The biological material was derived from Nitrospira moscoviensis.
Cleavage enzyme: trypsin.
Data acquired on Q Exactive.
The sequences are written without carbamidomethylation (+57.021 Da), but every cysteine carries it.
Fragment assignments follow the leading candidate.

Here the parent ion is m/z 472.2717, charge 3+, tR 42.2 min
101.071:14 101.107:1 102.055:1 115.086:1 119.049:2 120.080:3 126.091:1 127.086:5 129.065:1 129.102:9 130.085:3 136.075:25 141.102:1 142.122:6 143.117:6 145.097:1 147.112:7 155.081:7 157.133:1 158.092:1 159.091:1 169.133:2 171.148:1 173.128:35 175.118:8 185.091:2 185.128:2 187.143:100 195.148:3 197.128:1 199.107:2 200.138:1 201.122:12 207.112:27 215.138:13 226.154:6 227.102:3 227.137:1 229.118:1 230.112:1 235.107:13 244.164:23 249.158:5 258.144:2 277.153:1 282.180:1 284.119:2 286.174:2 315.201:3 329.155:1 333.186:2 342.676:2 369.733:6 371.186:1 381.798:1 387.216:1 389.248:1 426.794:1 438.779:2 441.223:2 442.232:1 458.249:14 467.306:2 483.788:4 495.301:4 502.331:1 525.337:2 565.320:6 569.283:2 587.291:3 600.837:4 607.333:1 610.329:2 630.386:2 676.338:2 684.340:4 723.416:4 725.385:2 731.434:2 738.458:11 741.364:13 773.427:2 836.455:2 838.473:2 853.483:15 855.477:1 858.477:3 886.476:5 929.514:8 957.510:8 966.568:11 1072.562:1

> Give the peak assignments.
147.112  y1
244.164  y2
315.201  y3
525.337  y5
738.458  y7
369.733  y7(2+)
853.483  y8
966.568  y9
483.788  y9(2+)
565.320  y10(2+)
600.837  y11(2+)
215.138  b2
286.174  b3
129.102  y1-H2O
130.085  y1-NH3
226.154  y2-H2O
227.137  y2-NH3
836.455  y8-NH3
197.128  b2-H2O
187.143  a2
157.133  internal-IA-CO
185.128  internal-IA
201.122  internal-ID-CO
207.112  internal-AY-CO
229.118  internal-ID
235.107  internal-AY
249.158  internal-YI-CO
277.153  internal-YI
282.180  internal-PLA
329.155  internal-DGR
101.107  imm. K
136.075  imm. Y

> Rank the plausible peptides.
- TIAYIDGRPLAPK - almost certain, 99%

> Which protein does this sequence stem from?
3-isopropylmalate dehydratase large subunit (leuC, A0A0K2GK01), residues 240 to 252.

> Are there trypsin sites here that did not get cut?
The peptide contains none.

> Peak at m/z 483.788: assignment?
The peak at m/z 483.788 belongs to y9(2+), i.e. the last 9 residues (IDGRPLAPK), charge 2+.